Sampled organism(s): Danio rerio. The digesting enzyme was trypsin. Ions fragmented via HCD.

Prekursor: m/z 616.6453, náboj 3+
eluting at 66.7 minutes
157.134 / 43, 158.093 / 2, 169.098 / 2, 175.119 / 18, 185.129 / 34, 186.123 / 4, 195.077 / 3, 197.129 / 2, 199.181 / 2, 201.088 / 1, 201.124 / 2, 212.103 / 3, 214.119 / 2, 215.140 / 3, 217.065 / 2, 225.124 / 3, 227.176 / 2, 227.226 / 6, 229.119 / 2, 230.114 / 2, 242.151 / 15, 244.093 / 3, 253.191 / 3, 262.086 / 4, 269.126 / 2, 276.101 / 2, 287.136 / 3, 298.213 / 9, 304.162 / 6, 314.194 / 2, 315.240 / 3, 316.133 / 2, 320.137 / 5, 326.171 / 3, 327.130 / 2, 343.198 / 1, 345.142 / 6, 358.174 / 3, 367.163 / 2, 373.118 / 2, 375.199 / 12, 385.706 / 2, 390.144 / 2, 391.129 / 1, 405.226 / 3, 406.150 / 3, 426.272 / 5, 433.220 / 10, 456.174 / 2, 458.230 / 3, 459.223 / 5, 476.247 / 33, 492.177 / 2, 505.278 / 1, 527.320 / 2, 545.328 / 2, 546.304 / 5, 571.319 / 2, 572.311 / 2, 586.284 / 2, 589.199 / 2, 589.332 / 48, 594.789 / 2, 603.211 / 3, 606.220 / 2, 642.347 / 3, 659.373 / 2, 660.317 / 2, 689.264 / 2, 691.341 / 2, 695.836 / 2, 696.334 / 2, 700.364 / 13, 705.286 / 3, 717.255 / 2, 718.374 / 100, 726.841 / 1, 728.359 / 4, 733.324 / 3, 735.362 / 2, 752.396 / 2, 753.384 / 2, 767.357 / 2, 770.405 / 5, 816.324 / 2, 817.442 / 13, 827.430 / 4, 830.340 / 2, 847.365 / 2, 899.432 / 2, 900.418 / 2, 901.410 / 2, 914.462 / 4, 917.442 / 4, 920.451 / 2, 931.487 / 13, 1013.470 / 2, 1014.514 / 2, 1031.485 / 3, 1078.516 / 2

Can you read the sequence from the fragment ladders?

The precursor is at m/z 616.6453, its charge is 3+, and its neutral mass is 1846.914 Da.

Here is the y series, read from the C-terminus and starting from water plus a proton (19.018):
y1 175.119: +156.101 = R
y2 304.162: +129.043 = E
y3 375.199: +71.037 = A
y4 476.247: +101.048 = T
y5 589.332: +113.085 = L/I
y6 718.374: +129.042 = E
y7 817.442: +99.068 = V
y8 931.487: +114.045 = N
y9 1078.516: +147.029 = M(+15.99)
Intact peptide (MH+) less the final y ion: 769.41 = a stretch that the mass alone does not identify

The b ladder begins at 1.007 (a proton) and is read from the N-terminus:
b2 185.129: +184.122 = a mass that would fit A + L/I
b3 298.213: +113.084 = L/I
b4 426.272: +128.059 = Q
b5 527.320: +101.048 = T
b6 642.347: +115.027 = D
b7 770.405: +128.058 = Q
b8 917.442: +147.037 = M(+15.99)
b9 1031.485: +114.043 = N

What the steps support is [184.122]LQTDQM[Oxidation]NVELTAER; they leave the rest open. Any L could be I.

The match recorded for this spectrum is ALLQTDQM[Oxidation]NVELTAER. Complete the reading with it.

184.122 = AL (calculated 184.121)
Peptide mass: 1846.909 Da (calculated).

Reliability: 99%
Fragment ions: 157.134: a2, 158.093: y1-NH3, 175.119: y1, 185.129: b2, 186.123: internal-NV-CO, 197.129: internal-LT-H2O, 199.181: internal-LL-CO, 201.088: internal-AE, 201.124: internal-VE-CO, 214.119: internal-NV, 215.140: internal-LT, 227.176: internal-LL, 229.119: internal-VE, 230.114: y4-NH3++, 242.151: internal-LQ, 244.093: internal-DQ, 262.086: internal-M[Oxidation]N, 276.101: internal-QM[Oxidation], 287.136: y2-NH3, 298.213: b3, 304.162: y2, 327.130: internal-QTD-H2O, 343.198: internal-LQT, 345.142: internal-QTD, 358.174: y3-NH3, 375.199: y3, 390.144: internal-QM[Oxidation]N, 391.129: internal-DQM[Oxidation], 426.272: b4, 459.223: y4-NH3, 476.247: y4, 492.177: internal-TDQM[Oxidation], 527.320: b5, 571.319: y5-H2O, 572.311: y5-NH3, 589.332: y5, 594.789: y10-H2O++, 642.347: b6, 700.364: y6-H2O, 718.374: y6, 752.396: b7-H2O, 753.384: b7-NH3, 770.405: b7, 817.442: y7, 899.432: b8-H2O, 900.418: b8-NH3, 914.462: y8-NH3, 917.442: b8, 931.487: y8, 1013.470: b9-H2O, 1031.485: b9, 1078.516: y9